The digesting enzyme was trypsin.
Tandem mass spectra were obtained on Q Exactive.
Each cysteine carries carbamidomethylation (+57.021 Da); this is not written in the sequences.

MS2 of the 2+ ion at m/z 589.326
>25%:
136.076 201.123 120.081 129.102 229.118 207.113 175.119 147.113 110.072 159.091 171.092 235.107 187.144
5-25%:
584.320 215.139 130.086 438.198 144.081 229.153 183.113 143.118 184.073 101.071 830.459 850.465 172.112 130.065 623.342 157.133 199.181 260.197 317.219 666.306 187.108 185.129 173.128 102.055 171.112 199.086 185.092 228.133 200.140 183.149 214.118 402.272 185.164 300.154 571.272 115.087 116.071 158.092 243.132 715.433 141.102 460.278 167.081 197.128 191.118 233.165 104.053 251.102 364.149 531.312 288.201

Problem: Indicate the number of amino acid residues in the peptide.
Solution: Residues: 11.

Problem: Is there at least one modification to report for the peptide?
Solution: No reportable modification.

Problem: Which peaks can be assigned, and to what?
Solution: y1 +K at 147.113 | y2 +L at 260.197 | y4 +AA at 402.272 | y5 +E at 531.312 | y7 +AL at 715.433 | y8 +D at 830.459 | b2 +YA at 235.107 | y1-H2O at 129.102 | y1-NH3 at 130.086 | a2 at 207.113 | AID internal at 300.154 | imm(E) at 102.055 | imm(Y) at 136.076

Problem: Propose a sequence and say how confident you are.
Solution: YAIDALEAALK [99%]

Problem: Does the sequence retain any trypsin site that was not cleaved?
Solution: No, none.

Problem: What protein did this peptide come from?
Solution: Amidohydrolase 3 (NCU03948, Q7RU99), residues 412 to 422.